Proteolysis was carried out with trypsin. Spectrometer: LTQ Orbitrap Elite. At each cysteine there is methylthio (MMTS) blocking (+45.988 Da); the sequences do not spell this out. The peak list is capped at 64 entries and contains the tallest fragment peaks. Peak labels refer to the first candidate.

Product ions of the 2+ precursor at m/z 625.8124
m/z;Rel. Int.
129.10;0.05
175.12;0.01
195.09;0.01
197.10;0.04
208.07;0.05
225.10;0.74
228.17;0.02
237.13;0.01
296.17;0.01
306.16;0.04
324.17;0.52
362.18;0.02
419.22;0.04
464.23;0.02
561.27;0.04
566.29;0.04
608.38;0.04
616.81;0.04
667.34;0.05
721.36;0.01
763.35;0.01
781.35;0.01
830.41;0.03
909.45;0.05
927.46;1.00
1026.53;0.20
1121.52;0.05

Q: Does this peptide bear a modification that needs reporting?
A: None to report.

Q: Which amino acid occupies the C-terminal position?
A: Lysine, K.

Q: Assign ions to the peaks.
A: {"419.22": "y5", "566.29": "y6 +F", "667.34": "y7 +T", "830.41": "y8 +Y", "927.46": "y9 +P", "464.23": "y9++", "1026.53": "y10 +V", "225.10": "b2 +SH", "324.17": "b3 +V", "129.10": "y1-H2O", "909.45": "y9-H2O", "306.16": "b3-H2O", "197.10": "a2", "296.17": "a3", "616.81": "precursor-H2O++", "237.13": "int. HV"}

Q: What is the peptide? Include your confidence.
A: SHVPYTFGGGTK, 0.99

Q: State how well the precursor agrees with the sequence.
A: A theoretical m/z of 625.8118 puts the error at +0.9 ppm.

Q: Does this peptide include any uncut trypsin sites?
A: It has none.

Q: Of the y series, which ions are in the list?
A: y5, y6, y7, y8, y9 and y10.